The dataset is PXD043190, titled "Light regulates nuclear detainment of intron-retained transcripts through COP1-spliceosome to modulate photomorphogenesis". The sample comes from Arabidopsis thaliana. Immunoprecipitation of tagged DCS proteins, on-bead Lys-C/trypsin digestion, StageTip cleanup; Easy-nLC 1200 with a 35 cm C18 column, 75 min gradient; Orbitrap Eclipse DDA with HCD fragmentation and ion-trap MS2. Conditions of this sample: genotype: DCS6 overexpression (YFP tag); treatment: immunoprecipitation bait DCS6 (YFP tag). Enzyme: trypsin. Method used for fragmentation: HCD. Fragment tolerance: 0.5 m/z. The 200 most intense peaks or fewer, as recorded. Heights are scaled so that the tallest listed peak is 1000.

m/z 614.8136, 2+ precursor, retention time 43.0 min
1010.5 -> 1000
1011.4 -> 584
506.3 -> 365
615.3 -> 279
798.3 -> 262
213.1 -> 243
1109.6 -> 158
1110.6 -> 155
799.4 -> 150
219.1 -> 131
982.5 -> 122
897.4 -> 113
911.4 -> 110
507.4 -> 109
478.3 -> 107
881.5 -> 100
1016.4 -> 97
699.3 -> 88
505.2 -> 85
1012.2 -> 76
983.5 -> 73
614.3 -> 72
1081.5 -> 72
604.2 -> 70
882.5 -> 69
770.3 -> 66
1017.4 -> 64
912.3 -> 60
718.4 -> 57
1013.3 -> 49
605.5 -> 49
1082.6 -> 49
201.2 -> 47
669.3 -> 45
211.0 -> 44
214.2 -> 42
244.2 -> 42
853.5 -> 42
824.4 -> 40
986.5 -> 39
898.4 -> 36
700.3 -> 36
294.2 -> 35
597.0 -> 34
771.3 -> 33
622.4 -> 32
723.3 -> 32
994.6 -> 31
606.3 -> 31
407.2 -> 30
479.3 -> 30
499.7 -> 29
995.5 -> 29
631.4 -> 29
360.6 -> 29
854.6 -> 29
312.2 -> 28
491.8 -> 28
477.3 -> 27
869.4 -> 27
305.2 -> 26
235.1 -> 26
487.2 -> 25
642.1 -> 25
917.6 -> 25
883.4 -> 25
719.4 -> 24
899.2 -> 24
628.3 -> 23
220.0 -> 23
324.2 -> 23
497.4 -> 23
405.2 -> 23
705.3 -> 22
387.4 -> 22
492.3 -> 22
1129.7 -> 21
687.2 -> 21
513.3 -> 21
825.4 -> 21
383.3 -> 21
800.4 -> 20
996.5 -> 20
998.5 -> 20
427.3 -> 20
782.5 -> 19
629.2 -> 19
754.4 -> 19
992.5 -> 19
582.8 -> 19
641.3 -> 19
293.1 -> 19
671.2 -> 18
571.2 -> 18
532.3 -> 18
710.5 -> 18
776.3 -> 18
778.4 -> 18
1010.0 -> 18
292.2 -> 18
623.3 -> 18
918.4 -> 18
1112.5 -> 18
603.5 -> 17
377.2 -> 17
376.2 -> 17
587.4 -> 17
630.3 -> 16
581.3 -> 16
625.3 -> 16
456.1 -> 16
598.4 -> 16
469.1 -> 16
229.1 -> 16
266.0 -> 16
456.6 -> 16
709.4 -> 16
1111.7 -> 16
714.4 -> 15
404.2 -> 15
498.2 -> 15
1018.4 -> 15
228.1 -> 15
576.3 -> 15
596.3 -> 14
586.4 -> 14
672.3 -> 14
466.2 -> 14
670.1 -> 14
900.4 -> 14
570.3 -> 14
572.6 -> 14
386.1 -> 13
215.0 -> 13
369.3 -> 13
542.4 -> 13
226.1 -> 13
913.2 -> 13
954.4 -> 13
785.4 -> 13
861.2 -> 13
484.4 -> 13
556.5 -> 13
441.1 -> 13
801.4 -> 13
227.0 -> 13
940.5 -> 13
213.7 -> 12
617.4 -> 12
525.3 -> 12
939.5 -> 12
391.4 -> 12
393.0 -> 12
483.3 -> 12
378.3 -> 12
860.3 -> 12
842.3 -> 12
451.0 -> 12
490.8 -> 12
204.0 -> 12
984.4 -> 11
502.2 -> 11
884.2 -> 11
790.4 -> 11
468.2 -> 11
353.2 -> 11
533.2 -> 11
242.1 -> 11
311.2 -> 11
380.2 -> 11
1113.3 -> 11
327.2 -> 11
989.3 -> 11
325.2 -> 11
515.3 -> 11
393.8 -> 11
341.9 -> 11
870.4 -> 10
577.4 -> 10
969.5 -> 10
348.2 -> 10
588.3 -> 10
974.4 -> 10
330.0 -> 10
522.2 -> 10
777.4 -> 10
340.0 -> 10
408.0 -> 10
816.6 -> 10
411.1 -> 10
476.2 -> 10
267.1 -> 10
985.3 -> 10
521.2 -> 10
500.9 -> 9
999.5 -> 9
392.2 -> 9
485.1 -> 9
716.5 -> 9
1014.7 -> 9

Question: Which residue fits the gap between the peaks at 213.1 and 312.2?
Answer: Gap: 99.1 | Match: valine (V) | Residue mass: 99.1

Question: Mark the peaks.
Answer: 219.1 = y2 | 723.3 = y6 | 1016.4 = y9 | 213.1 = b2 | 312.2 = b3 | 506.3 = b5 | 718.4 = b7 | 881.5 = b8 | 1010.5 = b9 | 1109.6 = b10 | 201.2 = y2-H2O | 705.3 = y6-H2O | 294.2 = b3-H2O | 478.3 = a5 | 853.5 = a8 | 982.5 = a9 | 507.4 = b5 13C | 719.4 = b7 13C | 882.5 = b8 13C | 1011.4 = b9 13C | 1017.4 = y9 13C

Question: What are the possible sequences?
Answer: VLVGHPDYEVT (confidence 99%)

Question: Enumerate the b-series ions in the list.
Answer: b2, b3, b5, b7, b8, b9 and b10.

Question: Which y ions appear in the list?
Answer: y2, y6 and y9.

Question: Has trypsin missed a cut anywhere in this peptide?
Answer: There are none.

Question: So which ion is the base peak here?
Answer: mz=1010.5; ion=b9; description=the first 9 residues (VLVGHPDYE), charge 1+